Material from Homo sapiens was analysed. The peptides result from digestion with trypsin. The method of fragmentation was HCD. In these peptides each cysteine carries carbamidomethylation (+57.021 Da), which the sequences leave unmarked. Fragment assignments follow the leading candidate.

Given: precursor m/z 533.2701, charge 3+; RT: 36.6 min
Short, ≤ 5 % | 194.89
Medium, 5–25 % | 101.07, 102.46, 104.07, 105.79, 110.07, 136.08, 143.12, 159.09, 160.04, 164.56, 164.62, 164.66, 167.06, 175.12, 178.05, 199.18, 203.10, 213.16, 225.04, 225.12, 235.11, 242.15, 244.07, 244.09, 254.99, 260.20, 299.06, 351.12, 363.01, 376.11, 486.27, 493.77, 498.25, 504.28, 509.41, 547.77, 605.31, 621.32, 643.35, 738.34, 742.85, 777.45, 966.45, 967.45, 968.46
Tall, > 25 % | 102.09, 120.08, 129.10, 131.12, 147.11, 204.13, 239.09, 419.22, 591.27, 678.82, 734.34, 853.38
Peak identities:
ion	m/z
y1 +K	147.11
y2 +G	204.13
y4 +SQ	419.22
y6 +GN(deam)	591.27
y7 +F	738.34
y8 +D	853.38
y9 +L	966.45
y10(2+) +K	547.77
y11(2+) +F	621.32
y12(2+) +D	678.82
y13(2+) +Q	742.85
b2 +LQ	242.15
y1-H2O	129.10
y13-NH3(2+)	734.34
b2-NH3	225.12
internal QD	244.09
internal DFKL	504.28
imm Q	101.07
imm F	120.08
y9 M+1	967.45
Candidates, best first: {"LQDFKLDFGN(deam)SQGK": "fairly confident, 95%"}
Molecular formula: C71H108N18O24 | Theoretical neutral mass: 1596.7784 Da | Explained intensity: 58% | Protein's organism: Homo sapiens | Measured neutral mass: 1596.788 Da